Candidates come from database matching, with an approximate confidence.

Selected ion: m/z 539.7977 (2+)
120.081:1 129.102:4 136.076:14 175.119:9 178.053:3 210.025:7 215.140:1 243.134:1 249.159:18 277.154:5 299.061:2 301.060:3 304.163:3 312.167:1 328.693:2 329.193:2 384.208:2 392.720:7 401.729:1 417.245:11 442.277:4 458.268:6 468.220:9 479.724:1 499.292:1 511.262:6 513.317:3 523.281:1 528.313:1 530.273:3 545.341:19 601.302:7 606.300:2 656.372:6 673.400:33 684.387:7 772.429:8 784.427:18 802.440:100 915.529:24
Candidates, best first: {"YLEQKLER": "99%"}
Molecular formula: C48H79N13O15
Calculated monoisotopic mass: 1077.5819 Da
Intensity explained: 79%
Bonds covered: 7 of 7
Species: Chlamydomonas reinhardtii
Neutral mass: 1077.581 Da
Cleavage: one end was not made by the enzyme
Ions assigned: y6 802.440, y5 673.400, y7 915.529, y4 545.341, a2 249.159, y6-H2O 784.427, immonium Y 136.076, y3 417.245, y1 175.119, y6-H2O(2+) 392.720, y7(2+) 458.268, y5-NH3 656.372, b2 277.154, y2 304.163, y5-NH3(2+) 328.693, int LE-CO 215.140, int LE 243.134, int LEQK 499.292, y6(2+) 401.729, y4-NH3 528.313

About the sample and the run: Sampled organism(s): Chlamydomonas reinhardtii. Conditions of this sample: material: isolated lipid droplets; treatment: nitrogen starvation; genotype: abhd1-1 knockout. For digestion, trypsin was used. Measured on Q Exactive HF.